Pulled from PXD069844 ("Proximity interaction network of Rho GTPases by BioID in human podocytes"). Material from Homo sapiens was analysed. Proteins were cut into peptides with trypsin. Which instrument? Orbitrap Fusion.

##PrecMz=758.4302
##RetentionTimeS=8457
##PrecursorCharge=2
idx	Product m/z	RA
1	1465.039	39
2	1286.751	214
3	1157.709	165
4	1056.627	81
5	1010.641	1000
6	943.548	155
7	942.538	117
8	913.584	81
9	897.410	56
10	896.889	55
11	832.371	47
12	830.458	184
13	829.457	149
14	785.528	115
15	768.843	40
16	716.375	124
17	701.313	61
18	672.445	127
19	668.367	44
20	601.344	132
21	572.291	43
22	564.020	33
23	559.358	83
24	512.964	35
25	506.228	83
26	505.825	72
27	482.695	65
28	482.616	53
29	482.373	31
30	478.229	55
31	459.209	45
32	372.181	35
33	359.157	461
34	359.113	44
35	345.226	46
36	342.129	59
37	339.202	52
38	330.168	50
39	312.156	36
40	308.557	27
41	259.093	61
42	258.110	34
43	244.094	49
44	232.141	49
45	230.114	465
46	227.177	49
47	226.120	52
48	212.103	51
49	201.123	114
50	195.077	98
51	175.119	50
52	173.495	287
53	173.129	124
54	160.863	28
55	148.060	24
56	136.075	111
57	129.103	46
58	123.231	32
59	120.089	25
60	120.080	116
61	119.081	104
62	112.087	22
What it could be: {"TQEFPQILTLIGR": 0.99}
Chemical formula: C69H114N18O20
Monoisotopic mass: 1514.8457 Da
Error: +0.1 ppm
Share of listed intensity explained: 55%
Bond coverage: 10 of 12
From protein: Endoplasmic reticulum aminopeptidase 1 (ERAP1, Q9NZ08)
Measured neutral mass: 1514.846 Da
Stretches of unproven order: T1-Q2, T9-L10
Fragment annotation: 1010.641: y9 | 230.114: b2 | 359.157: b3 | 1286.751: y11 | 1157.709: y10 | 672.445: y6 | 120.080: imm. F | 785.528: y7 | 506.228: b4 | 559.358: y5 | 913.584: y8 | 505.825: y9++ | 342.129: b3-NH3 | 478.229: a4 | 339.202: internal PQI | 226.120: internal PQ | 212.103: b2-H2O | 175.119: y1 | 227.177: internal IL | 232.141: y2 | 345.226: y3 | 258.110: internal QE | 112.087: imm. R-NH3
Apparently also in the isolation window: SLEELLLDANQLR, charge 2, m/z 757.41; its peaks: 201.123: b2 | 330.168: b3 | 459.209: b4 | 572.291: b5 | 601.344: y5 | 716.375: y6 | 829.457: y7 | 942.538: y8